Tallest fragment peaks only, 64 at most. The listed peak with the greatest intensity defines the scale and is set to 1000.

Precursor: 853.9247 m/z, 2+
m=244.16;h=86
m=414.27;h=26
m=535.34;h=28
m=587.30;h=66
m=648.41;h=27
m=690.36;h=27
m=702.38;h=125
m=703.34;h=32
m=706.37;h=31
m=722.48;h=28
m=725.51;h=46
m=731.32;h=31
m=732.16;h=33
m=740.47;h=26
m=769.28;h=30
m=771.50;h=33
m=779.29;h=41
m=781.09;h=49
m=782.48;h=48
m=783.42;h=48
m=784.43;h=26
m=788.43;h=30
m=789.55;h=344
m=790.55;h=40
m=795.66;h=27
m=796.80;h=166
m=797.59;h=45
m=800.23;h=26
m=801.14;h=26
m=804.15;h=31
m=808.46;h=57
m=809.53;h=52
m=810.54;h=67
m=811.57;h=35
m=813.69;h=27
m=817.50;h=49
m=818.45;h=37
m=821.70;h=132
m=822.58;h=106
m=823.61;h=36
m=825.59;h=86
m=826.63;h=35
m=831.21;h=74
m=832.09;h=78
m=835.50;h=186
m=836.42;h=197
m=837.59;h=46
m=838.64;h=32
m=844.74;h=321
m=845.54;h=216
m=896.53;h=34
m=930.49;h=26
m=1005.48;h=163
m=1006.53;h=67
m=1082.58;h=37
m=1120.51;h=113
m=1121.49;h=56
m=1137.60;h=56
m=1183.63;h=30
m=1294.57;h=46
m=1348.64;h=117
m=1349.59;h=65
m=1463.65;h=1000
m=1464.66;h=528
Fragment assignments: {"244.16": "y2", "587.30": "y5", "702.38": "y6", "690.36": "b5", "1005.48": "b8", "1120.51": "b9", "1348.64": "b11", "1463.65": "b12", "800.23": "y7-NH3", "844.74": "parent-H2O^2", "703.34": "y6 iso1", "1006.53": "b8 iso1", "1121.49": "b9 iso1", "1349.59": "b11 iso1", "1464.66": "b12 iso1"}
Top hit: IFC[Carbamidomethyl]IRISDDIDDPK, very high
Modifications: carbamidomethylation on C3
Formula: C74H119N19O25S
Share of listed intensity explained: 48%
Bonds covered: 5 of 13
Residues whose order the peaks leave open: I1-R5, I6-D8, I10-D11, P13-K14

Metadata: Experimental condition: run type: standard; material: synthetic tryptic peptide pool. Spectra were acquired by CID fragmentation; the instrument was Orbitrap Fusion ETD. Fragment m/z values are accurate only to about 0.5. Origin: chemical peptide synthesis.